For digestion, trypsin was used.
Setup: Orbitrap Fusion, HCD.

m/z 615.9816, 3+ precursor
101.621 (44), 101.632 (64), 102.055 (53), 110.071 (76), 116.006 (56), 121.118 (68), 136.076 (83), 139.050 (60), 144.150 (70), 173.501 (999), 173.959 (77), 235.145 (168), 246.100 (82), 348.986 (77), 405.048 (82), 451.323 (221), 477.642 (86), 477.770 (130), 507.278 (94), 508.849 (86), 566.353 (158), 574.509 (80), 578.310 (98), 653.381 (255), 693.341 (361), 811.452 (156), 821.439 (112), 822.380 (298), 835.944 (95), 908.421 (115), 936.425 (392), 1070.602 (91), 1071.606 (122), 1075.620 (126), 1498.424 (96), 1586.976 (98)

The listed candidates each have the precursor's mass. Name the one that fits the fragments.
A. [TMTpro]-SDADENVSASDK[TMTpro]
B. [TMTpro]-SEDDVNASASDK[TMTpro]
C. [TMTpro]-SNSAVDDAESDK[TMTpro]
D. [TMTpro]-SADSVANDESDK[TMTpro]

Option A: [TMTpro]-SDADENVSASDK[TMTpro]. Matching b and y ions: 9 for A, 4 for B, 3 for C and 4 for D.

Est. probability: 99%
Ions assigned:
451.323 y1
566.353 y2
653.381 y3
811.452 y5
507.278 b2
578.310 b3
693.341 b4
822.380 b5
936.425 b6
102.055 immonium E